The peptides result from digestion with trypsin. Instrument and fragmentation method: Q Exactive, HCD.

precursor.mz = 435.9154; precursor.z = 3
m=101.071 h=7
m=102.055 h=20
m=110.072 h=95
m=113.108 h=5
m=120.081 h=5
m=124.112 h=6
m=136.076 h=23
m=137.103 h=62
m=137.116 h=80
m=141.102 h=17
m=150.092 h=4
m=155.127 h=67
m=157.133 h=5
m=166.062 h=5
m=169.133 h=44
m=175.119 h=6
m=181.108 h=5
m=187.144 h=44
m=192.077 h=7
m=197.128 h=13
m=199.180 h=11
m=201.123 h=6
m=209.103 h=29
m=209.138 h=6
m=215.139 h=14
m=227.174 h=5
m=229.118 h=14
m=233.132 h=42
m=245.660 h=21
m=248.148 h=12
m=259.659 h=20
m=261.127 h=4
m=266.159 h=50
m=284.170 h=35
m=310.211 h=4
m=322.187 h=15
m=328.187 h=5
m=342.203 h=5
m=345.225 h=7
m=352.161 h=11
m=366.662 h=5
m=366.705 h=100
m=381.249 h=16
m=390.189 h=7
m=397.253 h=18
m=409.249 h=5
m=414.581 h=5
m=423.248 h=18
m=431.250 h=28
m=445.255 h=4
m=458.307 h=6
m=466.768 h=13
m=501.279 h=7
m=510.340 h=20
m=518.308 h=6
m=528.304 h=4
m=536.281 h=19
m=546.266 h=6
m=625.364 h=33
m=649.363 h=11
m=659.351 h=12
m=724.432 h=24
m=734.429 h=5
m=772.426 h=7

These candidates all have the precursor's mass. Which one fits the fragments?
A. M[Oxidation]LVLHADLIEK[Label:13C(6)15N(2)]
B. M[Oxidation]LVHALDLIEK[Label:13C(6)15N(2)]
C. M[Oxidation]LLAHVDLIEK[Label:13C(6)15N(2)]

Select C (M[Oxidation]LLAHVDLIEK[Label:13C(6)15N(2)]).

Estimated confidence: almost certain
Ion assignments: y1 +K[Label:13C(6)15N(2)] at 155.127 | y2 +E at 284.170 | y3 +I at 397.253 | y4 +L at 510.340 | y5 +D at 625.364 | y6 +V at 724.432 | y7++ +H at 431.250 | y8++ +A at 466.768 | b2 +M[Oxidation]L at 261.127 | y1-H2O at 137.116 | y2-H2O at 266.159 | b2-CH4SO at 197.128 | b3-CH4SO at 310.211 | b4-CH4SO at 381.249 | b5-CH4SO at 518.308 | a2 at 233.132 | precursor-CH4SO+++ at 414.581 | int LAH at 322.187 | int VDL at 328.187 | int DLI at 342.203 | int HVD at 352.161 | immonium E at 102.055 | immonium H at 110.072